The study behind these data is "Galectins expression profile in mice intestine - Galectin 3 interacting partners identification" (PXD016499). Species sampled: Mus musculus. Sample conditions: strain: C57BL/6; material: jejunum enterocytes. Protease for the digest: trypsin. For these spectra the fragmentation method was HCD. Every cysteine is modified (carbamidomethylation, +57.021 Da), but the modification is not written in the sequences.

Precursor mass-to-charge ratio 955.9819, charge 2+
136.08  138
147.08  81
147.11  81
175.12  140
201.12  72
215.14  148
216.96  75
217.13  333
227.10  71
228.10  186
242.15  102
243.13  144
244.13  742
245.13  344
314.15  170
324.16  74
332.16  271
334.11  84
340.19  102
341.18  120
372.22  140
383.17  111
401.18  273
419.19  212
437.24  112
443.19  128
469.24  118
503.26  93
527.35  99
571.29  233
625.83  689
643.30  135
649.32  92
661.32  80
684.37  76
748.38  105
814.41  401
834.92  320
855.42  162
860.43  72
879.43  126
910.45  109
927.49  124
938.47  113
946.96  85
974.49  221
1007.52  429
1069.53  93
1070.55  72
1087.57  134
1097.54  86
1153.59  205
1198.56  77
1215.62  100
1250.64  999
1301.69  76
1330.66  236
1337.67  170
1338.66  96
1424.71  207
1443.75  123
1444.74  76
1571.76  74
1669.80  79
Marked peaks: 147.08: y1, 244.13: y2, 372.22: y3, 503.26: y4, 814.41: y7, 927.49: y8, 1153.59: y10, 1250.64: y11, 625.83: y11^2, 1337.67: y12, 1424.71: y13, 1571.76: y14, 834.92: y15^2, 243.13: b2, 340.19: b3, 661.32: b6, 855.42: b8, 1097.54: b10, 227.10: y2-NH3, 469.24: b4-H2O, 643.30: b6-H2O, 215.14: a2, 217.13: int(PF-CO), 245.13: int(PF), 314.15: int(PFS-H2O), 324.16: int(PPE), 332.16: int(PFS), 419.19: int(PFSS), 437.24: int(PPEL), 571.29: int(PDVMK)
Best candidate: IEPFSSPPELPDVMKPQ - 0.99
Formula: C87H135N19O27S | Theoretical neutral mass: 1909.9496 Da | Precursor mass error: -0.2 ppm | Bonds covered: 13 of 16 | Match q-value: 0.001 | From protein: Elongin-B (Elob, P62869) | Taxon: Mus musculus | Measured neutral mass: 1909.949 Da | Termini: one end was not made by the enzyme